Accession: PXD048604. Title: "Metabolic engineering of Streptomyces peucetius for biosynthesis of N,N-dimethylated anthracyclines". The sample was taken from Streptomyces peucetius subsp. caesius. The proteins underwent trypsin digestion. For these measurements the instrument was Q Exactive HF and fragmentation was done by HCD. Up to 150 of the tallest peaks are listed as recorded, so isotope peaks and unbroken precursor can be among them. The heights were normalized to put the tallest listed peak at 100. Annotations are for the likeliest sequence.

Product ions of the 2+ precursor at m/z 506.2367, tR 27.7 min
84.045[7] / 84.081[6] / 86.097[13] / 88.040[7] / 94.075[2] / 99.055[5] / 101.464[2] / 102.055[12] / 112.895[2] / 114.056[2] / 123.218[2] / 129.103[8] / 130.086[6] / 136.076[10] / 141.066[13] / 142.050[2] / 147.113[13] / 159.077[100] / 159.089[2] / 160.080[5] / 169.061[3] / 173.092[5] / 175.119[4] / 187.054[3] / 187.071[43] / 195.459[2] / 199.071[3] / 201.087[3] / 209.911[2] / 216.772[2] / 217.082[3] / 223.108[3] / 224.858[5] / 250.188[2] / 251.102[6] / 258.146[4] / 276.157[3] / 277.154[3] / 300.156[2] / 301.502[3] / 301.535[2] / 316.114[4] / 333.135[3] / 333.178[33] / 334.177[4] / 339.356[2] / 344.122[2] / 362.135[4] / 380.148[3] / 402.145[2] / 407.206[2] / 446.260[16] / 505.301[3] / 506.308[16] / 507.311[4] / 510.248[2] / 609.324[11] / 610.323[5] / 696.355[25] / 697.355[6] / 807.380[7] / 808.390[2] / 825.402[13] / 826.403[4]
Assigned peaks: y1 (147.113), y2 (276.157), y3 (333.178), y4 (446.260), y5 (609.324), y6 (696.355), y7 (825.402), b2 (187.071), b3 (316.114), y1-H2O (129.103), y1-NH3 (130.086), y2-H2O (258.146), y7-H2O (807.380), b2-H2O (169.061), a1 (88.040), a2 (159.077), int AE-CO (173.092), int ES-H2O (199.071), int AE (201.087), int ES (217.082), int SY-CO (223.108), int SY (251.102), int YL (277.154), int LGE (300.156), int YLG (334.177), int ESY-H2O (362.135), int ESY (380.148), E-H2O immonium (84.045), K-NH3 immonium (84.081), L/I immonium (86.097), E immonium (102.055), Y immonium (136.076), a2 iso1 (160.080), y5 iso1 (610.323), y6 iso1 (697.355), y7-H2O iso1 (808.390), y7 iso1 (826.403)
Proposed sequence: DAESYLGEK, confident, 99%
Elemental formula: C43H66N10O18
Cleavages seen: 7 of 8
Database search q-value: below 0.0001
Taxon: Streptomyces peucetius
Observed mass: 1010.459 Da